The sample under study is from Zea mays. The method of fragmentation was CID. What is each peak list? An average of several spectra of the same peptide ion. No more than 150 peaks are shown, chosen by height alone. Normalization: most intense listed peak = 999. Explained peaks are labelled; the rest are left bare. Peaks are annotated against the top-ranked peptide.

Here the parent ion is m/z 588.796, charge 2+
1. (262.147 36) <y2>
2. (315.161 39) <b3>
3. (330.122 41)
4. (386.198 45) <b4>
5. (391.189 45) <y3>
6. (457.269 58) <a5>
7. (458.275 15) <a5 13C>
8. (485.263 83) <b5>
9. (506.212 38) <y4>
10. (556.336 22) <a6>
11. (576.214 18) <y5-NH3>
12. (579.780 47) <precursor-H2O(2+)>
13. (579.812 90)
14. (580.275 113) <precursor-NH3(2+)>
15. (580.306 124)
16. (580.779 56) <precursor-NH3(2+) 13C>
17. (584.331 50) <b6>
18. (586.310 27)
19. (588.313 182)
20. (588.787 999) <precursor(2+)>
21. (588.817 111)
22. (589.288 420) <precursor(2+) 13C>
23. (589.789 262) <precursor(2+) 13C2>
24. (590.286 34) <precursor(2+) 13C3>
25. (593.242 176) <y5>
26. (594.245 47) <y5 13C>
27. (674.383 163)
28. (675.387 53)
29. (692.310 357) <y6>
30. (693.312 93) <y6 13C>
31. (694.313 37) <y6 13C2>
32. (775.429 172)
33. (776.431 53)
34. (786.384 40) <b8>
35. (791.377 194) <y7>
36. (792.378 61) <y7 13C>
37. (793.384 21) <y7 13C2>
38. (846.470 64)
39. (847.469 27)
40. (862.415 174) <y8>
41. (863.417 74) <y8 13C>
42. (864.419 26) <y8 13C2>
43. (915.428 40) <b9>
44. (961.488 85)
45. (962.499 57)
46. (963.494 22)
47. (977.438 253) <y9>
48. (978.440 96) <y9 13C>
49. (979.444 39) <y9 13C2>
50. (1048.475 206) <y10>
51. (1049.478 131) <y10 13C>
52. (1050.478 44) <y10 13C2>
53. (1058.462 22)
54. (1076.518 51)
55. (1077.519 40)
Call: KADAVVSDESR
Confidence: 0.99
Chemical formula: C47H81N15O20
Calculated monoisotopic mass: 1175.5782 Da
Explained intensity: 76%
Backbone bonds with an ion: 9 of 10